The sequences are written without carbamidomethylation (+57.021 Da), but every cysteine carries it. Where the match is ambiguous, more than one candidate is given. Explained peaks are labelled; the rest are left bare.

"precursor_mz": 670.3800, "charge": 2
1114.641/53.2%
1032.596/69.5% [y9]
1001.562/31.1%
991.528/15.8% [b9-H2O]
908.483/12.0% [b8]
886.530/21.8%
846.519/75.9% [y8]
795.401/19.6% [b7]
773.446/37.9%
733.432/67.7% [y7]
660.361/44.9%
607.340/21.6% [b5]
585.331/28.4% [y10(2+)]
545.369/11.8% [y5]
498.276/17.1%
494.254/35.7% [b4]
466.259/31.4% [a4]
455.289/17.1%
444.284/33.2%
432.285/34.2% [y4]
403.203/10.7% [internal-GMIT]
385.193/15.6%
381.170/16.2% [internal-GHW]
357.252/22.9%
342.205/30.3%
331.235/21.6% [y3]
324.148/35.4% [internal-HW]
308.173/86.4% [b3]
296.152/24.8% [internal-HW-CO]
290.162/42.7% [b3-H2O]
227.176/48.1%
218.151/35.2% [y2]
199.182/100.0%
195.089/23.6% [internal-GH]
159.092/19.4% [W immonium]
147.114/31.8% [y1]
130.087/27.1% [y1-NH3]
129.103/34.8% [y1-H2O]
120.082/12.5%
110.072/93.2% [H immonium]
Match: LGHWLGMITLAK, highly likely, 90%
Modifications: none; Monoisotopic mass: 1338.7482 Da; Bonds covered: 9 of 11; Source protein: CCR4-NOT transcription complex subunit 1 (CNOT1, A5YKK6); Taxon: Homo sapiens; Stretches of unproven order: L1-G2, G6-M7

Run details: Species of origin: Homo sapiens. Method used for fragmentation: HCD.